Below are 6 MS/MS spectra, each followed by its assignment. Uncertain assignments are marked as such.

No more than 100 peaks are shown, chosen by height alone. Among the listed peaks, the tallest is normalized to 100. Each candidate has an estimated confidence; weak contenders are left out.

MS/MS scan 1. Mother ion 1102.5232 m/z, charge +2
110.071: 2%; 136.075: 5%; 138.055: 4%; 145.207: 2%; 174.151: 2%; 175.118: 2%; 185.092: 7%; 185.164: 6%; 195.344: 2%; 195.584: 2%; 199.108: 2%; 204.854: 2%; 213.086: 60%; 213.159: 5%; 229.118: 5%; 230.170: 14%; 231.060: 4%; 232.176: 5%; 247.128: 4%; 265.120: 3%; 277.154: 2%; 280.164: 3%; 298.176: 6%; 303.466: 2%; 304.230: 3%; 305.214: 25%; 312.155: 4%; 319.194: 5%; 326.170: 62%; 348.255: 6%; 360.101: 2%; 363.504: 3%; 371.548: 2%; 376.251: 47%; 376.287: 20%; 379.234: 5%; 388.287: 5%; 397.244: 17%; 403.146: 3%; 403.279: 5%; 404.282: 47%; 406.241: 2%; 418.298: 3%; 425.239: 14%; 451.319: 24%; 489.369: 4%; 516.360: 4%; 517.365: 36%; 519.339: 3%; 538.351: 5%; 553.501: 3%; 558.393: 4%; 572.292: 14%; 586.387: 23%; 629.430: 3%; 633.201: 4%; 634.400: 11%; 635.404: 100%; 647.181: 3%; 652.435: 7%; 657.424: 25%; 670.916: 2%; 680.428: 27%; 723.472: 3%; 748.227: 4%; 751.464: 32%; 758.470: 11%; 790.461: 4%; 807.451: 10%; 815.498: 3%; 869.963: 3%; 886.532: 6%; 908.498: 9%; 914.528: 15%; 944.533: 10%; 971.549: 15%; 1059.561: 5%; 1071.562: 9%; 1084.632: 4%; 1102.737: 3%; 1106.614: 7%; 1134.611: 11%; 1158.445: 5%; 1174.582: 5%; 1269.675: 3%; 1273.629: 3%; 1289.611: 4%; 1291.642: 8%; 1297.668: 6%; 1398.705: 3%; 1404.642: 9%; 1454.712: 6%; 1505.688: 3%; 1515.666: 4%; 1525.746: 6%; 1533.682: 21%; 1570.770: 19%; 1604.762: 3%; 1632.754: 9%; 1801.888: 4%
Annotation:
  247.128 y2 +VE
  572.292 y5 +PDL
  376.251 b1 +[TMTpro]-A
  586.387 b3 +PL
  657.424 b4 +A
  758.470 b5 +T
  815.498 b6 +G
  944.533 b7 +E
  1059.561 b8 +D
  1174.582 b9 +D
  1289.611 b10 +D
  1404.642 b11 +D
  1533.682 b12 +E
  1632.754 b13 +V
  229.118 y2-H2O
  1515.666 b12-H2O
  348.255 a1
  558.393 a3
  629.430 a4
  1505.688 a12
  1604.762 a13
  312.155 internal VPD
  326.170 internal EVP
  360.101 internal EDD
  403.146 internal TGED
  425.239 internal VPDL
  305.214 cleaved tag
Best candidate: [TMTpro]-APLATGEDDDDEVPDLVE
Chance of being right: 99%
Share of listed intensity explained: 32%

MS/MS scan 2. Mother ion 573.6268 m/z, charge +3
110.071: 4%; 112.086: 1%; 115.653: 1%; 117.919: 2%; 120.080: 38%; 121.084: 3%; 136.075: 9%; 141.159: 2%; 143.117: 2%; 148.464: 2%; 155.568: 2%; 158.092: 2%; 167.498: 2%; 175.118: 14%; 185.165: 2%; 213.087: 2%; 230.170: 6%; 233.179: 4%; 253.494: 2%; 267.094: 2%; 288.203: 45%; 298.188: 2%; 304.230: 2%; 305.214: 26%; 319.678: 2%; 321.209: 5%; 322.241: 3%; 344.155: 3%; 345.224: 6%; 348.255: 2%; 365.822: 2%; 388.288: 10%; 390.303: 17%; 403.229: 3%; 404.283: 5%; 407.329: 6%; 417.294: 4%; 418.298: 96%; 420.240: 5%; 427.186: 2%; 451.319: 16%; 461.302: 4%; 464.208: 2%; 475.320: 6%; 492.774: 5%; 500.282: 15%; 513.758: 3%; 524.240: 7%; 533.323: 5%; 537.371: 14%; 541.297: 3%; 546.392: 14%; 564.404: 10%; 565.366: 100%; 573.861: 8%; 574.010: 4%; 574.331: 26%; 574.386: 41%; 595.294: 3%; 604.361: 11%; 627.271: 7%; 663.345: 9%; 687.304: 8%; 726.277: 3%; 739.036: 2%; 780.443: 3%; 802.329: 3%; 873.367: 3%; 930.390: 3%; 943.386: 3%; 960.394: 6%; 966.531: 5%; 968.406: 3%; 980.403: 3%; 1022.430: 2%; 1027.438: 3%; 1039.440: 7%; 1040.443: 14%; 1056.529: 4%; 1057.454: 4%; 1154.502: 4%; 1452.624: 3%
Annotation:
  175.118 y1 +R
  288.203 y2 +L
  427.186 y3 +D[Cation:Al]
  524.240 y4 +P
  687.304 y5 +Y
  344.155 y5++
  802.329 y6 +D
  873.367 y7 +A
  960.394 y8 +S
  1057.454 y9 +P
  1154.502 y10 +P
  418.298 b1 +[TMTpro]-L
  565.366 b2 +F
  158.092 y1-NH3
  1039.440 y9-H2O
  390.303 a1
  537.371 a2
  112.086 immonium R-NH3
  120.080 immonium F
  136.075 immonium Y
  305.214 cleaved tag
  121.084 immonium F M+1
Best candidate: [TMTpro]-LFPPSADYPDLR with an aluminium ion in place of three protons (+23.958 Da) (unlocalised)
Chance of being right: 90%

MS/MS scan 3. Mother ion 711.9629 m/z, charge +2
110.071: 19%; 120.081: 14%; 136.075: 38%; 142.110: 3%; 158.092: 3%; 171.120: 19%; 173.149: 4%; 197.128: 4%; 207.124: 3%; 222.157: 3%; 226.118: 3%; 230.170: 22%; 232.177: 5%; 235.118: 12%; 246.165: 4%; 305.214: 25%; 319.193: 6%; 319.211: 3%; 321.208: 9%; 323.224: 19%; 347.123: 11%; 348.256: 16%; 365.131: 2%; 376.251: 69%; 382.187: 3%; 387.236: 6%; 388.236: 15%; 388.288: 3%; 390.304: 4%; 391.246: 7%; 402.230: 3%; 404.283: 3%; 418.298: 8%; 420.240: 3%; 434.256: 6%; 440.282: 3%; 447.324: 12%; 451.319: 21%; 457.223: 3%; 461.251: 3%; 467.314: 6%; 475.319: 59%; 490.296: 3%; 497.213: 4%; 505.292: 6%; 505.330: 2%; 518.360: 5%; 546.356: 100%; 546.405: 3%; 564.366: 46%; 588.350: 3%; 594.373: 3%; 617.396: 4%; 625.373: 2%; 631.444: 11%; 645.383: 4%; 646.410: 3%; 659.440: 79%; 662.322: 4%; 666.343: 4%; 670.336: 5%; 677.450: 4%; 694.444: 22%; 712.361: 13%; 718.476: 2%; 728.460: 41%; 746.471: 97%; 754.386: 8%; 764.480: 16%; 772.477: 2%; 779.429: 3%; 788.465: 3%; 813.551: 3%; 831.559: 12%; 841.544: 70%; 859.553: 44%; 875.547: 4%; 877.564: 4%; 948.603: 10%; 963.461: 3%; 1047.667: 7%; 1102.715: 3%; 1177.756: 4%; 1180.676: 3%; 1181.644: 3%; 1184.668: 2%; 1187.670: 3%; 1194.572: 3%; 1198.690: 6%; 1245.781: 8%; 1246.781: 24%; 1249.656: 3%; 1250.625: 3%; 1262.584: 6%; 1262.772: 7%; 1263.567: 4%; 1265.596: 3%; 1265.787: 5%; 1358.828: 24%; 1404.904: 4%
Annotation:
  451.319 y1 +K[TMTpro]
  564.366 y2 +P[Oxidation]
  677.450 y3 +L
  764.480 y4 +S
  877.564 y5 +I
  948.603 y6 +A
  1047.667 y7 +V
  376.251 b1 +[TMTpro]-A
  475.319 b2 +V
  546.356 b3 +A
  659.440 b4 +I
  746.471 b5 +S
  859.553 b6 +L
  728.460 b5-H2O
  841.544 b6-H2O
  348.256 a1
  447.324 a2
  518.360 a3
  631.444 a4
  718.476 a5
  831.559 a6
  305.214 cleaved tag
Best candidate: [TMTpro]-AVAISLP[Oxidation]K[TMTpro]
Chance of being right: 75%

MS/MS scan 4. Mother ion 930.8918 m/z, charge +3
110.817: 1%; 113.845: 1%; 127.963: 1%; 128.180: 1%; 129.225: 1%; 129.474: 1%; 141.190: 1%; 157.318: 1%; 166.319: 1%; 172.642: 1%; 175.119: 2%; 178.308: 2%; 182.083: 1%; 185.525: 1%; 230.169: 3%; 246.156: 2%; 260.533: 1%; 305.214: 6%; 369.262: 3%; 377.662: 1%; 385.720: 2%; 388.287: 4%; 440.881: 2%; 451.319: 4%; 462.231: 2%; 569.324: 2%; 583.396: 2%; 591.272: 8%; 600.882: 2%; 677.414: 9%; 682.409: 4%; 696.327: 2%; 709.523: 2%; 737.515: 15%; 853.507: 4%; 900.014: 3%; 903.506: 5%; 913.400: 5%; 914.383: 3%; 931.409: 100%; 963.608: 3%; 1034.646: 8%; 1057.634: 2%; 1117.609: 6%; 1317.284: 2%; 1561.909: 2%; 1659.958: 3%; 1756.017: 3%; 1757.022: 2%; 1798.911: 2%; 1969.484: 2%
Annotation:
  451.319 y1 +K[TMTpro]
  677.414 y3 +PE
  903.506 y5 +PE
  1561.909 y8 +PK[TMTpro]E
  1756.017 y10 +PP
  737.515 b1 +[TMTpro]-K[TMTpro]
  369.262 b1++
  963.608 b3 +PE
  1034.646 b4 +A
  709.523 a1
  853.507 internal PPPK[TMTpro]E
  305.214 cleaved tag
  1757.022 y10 M+1
Best candidate: [TMTpro]-K[TMTpro]PEAPPPK[TMTpro]EPEPEK[TMTpro] via the M+1 peak
Chance of being right: 99%
Share of listed intensity explained: 27%

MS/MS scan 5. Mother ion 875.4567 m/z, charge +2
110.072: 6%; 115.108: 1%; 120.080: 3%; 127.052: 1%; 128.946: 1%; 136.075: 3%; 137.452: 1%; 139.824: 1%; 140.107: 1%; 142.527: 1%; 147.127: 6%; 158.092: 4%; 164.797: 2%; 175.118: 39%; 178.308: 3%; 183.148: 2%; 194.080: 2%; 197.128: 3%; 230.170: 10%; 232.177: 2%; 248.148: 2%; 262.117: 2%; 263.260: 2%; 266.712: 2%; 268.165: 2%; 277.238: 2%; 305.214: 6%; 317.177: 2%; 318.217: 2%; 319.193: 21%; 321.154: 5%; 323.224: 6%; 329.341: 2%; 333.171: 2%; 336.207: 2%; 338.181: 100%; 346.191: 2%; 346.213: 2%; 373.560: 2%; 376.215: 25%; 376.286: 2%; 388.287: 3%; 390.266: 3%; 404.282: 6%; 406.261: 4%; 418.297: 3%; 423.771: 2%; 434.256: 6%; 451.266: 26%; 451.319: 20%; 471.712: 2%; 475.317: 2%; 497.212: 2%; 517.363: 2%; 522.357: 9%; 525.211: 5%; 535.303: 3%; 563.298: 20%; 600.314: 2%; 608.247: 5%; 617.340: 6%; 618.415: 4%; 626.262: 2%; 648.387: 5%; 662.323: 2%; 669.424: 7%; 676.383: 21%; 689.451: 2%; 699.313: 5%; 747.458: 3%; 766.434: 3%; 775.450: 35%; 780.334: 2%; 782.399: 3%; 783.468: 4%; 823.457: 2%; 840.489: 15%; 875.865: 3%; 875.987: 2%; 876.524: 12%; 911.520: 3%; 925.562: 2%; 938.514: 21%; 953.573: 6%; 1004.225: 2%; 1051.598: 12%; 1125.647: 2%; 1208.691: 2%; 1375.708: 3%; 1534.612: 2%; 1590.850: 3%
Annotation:
  175.118 y1 +R
  338.181 y2 +Y
  451.266 y3 +I
  434.256 b1 +[+304.2071]-E
  563.298 b2 +E
  676.383 b3 +I
  775.450 b4 +V
  938.514 b5 +Y
  1051.598 b6 +L
  158.092 y1-NH3
  321.154 y2-NH3
  406.261 a1
  535.303 a2
  648.387 a3
  747.458 a4
  136.075 immonium Y
  305.214 cleaved tag
Best candidate: [+304.2071]-EEIVYLPC[+45.9877]IYR via the M+2 peak
Chance of being right: 80%

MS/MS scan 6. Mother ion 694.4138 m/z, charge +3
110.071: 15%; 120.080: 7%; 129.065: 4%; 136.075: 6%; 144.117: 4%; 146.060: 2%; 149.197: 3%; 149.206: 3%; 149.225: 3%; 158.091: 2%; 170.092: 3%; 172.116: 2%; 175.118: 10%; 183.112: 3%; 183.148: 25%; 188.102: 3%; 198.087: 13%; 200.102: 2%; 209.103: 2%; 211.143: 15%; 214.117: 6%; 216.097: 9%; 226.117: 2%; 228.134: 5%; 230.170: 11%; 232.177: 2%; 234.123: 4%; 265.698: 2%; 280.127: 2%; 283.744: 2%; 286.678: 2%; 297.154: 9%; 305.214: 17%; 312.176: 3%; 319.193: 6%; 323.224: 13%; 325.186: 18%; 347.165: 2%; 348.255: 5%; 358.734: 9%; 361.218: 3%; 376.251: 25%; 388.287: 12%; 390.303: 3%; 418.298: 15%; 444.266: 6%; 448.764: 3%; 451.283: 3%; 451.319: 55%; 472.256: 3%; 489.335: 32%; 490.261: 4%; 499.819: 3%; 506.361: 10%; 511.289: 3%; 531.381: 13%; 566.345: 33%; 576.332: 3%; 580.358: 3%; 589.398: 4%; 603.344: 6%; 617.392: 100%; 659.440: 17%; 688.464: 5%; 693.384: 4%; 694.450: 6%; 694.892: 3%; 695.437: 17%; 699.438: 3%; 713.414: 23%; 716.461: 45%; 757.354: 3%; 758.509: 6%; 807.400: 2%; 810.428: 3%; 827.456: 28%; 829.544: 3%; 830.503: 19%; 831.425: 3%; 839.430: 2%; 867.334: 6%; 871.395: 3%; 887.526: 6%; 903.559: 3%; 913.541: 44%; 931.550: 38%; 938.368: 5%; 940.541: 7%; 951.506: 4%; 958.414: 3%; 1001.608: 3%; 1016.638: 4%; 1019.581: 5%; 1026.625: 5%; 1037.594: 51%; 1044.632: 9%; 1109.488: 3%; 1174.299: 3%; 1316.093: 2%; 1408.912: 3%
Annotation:
  451.319 y1 +K[TMTpro]
  566.345 y2 +D
  713.414 y3 +F
  827.456 y4 +N
  940.541 y5 +L
  1037.594 y6 +P
  376.251 b1 +[TMTpro]-A
  489.335 b2 +L
  617.392 b3 +Q
  716.461 b4 +V
  830.503 b5 +N
  931.550 b6 +T
  1044.632 b7 +L
  810.428 y4-NH3
  1019.581 y6-H2O
  699.438 b4-NH3
  913.541 b6-H2O
  1026.625 b7-H2O
  348.255 a1
  589.398 a3
  688.464 a4
  903.559 a6
  1016.638 a7
  183.148 internal LP-CO
  188.102 internal NT-CO
  198.087 internal NT-H2O
  211.143 internal LP
  214.117 internal VN
  216.097 internal NT
  228.134 internal QV
  325.186 internal PLN
  472.256 internal PLNF
  120.080 immonium F
  305.214 cleaved tag
Best candidate: [TMTpro]-ALQVNTLPLNFDK[TMTpro]
Chance of being right: 99%
Share of listed intensity explained: 67%

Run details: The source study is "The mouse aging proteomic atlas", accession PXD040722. The sample under study is from Mus musculus. Digestion was done with trypsin. What were the spectra measured on? Orbitrap Fusion Lumos.